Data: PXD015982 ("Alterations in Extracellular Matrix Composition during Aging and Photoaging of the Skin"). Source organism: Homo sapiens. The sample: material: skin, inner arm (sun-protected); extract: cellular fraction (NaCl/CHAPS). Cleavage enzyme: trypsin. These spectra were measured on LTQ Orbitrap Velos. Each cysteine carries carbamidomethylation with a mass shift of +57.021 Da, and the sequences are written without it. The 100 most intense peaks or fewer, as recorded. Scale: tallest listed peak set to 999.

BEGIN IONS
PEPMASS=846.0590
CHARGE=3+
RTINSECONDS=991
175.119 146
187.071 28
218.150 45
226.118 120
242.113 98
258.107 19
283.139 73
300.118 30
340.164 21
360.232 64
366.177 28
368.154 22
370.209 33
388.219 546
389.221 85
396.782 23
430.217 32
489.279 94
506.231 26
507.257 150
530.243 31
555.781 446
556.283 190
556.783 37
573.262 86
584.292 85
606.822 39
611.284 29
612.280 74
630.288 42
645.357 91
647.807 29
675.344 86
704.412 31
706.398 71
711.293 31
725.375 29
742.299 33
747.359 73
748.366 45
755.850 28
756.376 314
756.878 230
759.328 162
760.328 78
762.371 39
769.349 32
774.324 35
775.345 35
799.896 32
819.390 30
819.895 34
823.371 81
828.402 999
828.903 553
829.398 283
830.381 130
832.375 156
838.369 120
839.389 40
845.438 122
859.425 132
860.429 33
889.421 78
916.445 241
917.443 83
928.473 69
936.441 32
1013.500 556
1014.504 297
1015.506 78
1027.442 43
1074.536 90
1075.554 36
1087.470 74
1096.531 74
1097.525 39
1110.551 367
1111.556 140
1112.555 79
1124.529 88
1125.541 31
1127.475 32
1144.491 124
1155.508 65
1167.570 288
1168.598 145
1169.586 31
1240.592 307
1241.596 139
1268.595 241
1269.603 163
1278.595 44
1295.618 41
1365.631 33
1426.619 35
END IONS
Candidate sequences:
- GESGNKGEP(+15.99)GSAGPQGPPGPSGEEGKR: 70%
Peak labels:
- y10, 1013.500
- y11 2+, 555.781
- y11, 1110.551
- y10 M+1, 1014.504
- y12, 1167.570
- y9, 916.445
- precursor 2+, 1268.595
- y11 2+ M+1, 556.283
- b8, 759.328
- y10 2+, 507.257
- y1, 175.119
- y11 M+1, 1111.556
- y8, 859.425
- b19-H2O 2+, 830.381
- b13, 1144.491
- internal PQ, 226.118
- internal GPS, 242.113
- y4, 489.279
- b6, 573.262
- y6, 675.344
- y12 2+, 584.292
- y9 M+1, 917.443
- y11 M+2, 1112.555
- b8 M+1, 760.328
- y19 2+, 889.421
- y10 M+2, 1015.506
- b12, 1087.470
- b7-H2O, 612.280
- internal GPQ, 283.139
- y3, 360.232
- y13-NH3, 1278.595
- b7, 630.288
- y13, 1295.618
- b19 2+, 839.389
- y7, 762.371
- y11 2+ M+2, 556.783
- b16, 1426.619
- y8 M+1, 860.429
- b8-NH3, 742.299
- y8 2+, 430.217
- b13-NH3, 1127.475
- internal GEP(+15.99), 300.118
- b2, 187.071
- internal GPQG, 340.164
- internal P(+15.99)GS, 258.107